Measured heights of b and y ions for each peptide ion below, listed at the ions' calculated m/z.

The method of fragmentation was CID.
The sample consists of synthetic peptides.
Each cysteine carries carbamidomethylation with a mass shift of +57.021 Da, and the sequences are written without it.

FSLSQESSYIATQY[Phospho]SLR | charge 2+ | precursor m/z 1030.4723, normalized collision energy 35
375.235 5 y3
516.250 1 y8^2
563.282 1 b5
597.781 2 y9^2
618.265 21 y4
641.297 2 y10^2
684.813 1 y11^2
692.325 7 b6
746.323 14 y5
749.335 2 y12^2
779.357 8 b7
813.364 4 y13^2
847.371 60 y6
856.880 13 y14^2
866.389 8 b8
913.422 15 y15^2
918.408 100 y7
956.938 18 y16^2
1142.536 23 b10
1194.555 29 y9
1213.573 14 b11
1281.588 27 y10
1314.621 6 b12
1368.620 33 y11
1442.680 6 b13
1497.662 12 y12
1625.721 2 y13
1685.709 4 b14
1712.753 2 y14
1885.826 5 b16

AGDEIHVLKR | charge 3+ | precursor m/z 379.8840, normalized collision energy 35
129.066 5 b2
175.119 1 y1
244.093 3 b3
258.187 1 y4^2
326.716 5 y5^2
361.677 1 b7^2
383.258 2 y6^2
416.298 2 y3
447.780 15 y7^2
505.293 87 y8^2
515.366 3 y4
533.804 100 y9^2

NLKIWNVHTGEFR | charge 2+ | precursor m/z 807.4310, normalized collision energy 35
322.187 17 y2
356.229 6 b3
434.756 3 b7^2
451.230 11 y3
469.313 29 b4
508.251 12 y4
553.809 2 b9^2
573.278 3 y9^2
609.299 24 y5
629.820 6 y10^2
655.393 11 b5
693.867 45 y11^2
720.375 3 b12^2
746.358 48 y6
750.410 9 y12^2
769.436 5 b6
845.426 17 y7
868.504 13 b7
959.469 36 y8
1005.563 15 b8
1106.611 7 b9
1145.549 100 y9
1163.632 2 b10
1258.633 50 y10
1292.675 14 b11
1386.728 4 y11
1439.743 4 b12

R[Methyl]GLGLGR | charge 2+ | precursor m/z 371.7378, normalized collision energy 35
175.119 55 y1
199.629 17 b4^2
228.146 9 b2
232.140 7 y2
256.171 1 b5^2
258.169 1 y5^2
284.682 5 b6^2
341.230 22 b3
345.224 8 y3
398.251 25 b4
402.246 24 y4
511.335 93 b5
515.330 74 y5
568.357 100 b6
572.352 91 y6

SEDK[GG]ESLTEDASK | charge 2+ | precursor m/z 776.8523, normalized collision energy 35
234.145 3 y2
305.182 12 y3
332.109 3 b3
420.209 19 y4
452.206 1 b7^2
549.251 20 y5
574.247 19 b4
611.302 34 y10^2
650.299 67 y6
660.284 15 b11^2
668.815 71 y11^2
703.289 29 b5
733.336 3 y12^2
763.383 23 y7
790.321 5 b6
850.415 100 y8
903.405 26 b7
979.458 67 y9
1004.453 9 b8
1133.496 10 b9
1221.596 6 y10
1248.523 10 b10
1319.560 9 b11
1336.623 6 y11
1406.592 5 b12

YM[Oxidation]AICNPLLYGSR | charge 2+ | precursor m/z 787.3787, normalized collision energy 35
262.151 2 y2
311.106 25 b2
319.172 34 y3
382.143 36 b3
403.232 2 y7^2
460.253 2 y8^2
482.236 56 y4
495.227 30 b4
540.269 2 y9^2
595.320 22 y5
596.811 2 y10^2
632.329 4 y11^2
655.258 11 b5
705.847 6 y12^2
708.404 6 y6
769.301 79 b6
805.457 46 y7
919.500 31 y8
979.438 11 b8
1079.530 100 y9
1092.522 28 b9
1192.614 28 y10
1255.585 22 b10
1263.651 72 y11
1312.606 2 b11
1399.638 4 b12

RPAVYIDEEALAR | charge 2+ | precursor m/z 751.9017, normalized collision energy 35
254.161 6 b2
424.267 2 b4
430.277 25 y4
537.267 6 b9^2
559.320 22 y5
572.785 10 b10^2
587.330 4 b5
629.327 2 b11^2
673.851 4 y12^2
688.362 100 y6
700.414 8 b6
803.389 6 y7
815.441 86 b7
916.473 8 y8
944.484 14 b8
1073.526 24 b9
1079.537 10 y9
1144.563 12 b10
1178.605 6 y10
1249.642 14 y11
1257.647 6 b11
1328.684 16 b12
1346.695 31 y12

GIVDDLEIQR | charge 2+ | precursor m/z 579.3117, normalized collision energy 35
270.181 13 b3
303.178 20 y2
416.262 40 y3
494.259 100 y8^2
500.235 13 b5
545.304 40 y4
613.319 20 b6
658.388 20 y5
742.362 27 b7
773.415 20 y6
855.446 27 b8
888.442 67 y7
983.504 20 b9
987.511 40 y8

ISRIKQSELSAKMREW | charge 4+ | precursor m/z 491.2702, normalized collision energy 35
299.705 2 b5^2
311.144 1 y4^2
357.224 3 b3
363.735 8 b6^2
375.192 2 y5^2
410.710 2 y6^2
454.226 5 y7^2
455.559 4 y11^3
470.309 3 b4
471.772 6 b8^2
510.768 9 y8^2
528.314 2 b9^2
543.647 2 b14^3
571.830 2 b10^2
575.290 4 y9^2
586.661 9 b15^3
587.986 8 y14^3
598.404 16 b5
607.349 3 b11^2
616.996 100 y15^3
618.806 16 y10^2
621.281 18 y4
671.396 3 b12^2
682.835 9 y11^2
749.376 3 y5
820.413 1 y6
907.445 1 y7

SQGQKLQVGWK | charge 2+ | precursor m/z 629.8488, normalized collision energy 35
216.098 35 b2
273.119 8 b3
333.192 18 y2
365.716 2 y6^2
385.711 24 b7^2
390.214 69 y3
401.178 18 b4
429.763 2 y7^2
435.246 2 b8^2
463.756 4 b9^2
489.282 59 y4
493.793 6 y8^2
522.303 88 y9^2
529.273 14 b5
556.796 16 b10^2
586.333 36 y10^2
617.341 44 y5
642.357 21 b6
730.425 90 y6
770.416 32 b7
858.520 64 y7
869.484 52 b8
926.505 32 b9
986.578 16 y8
1043.600 100 y9
1112.585 49 b10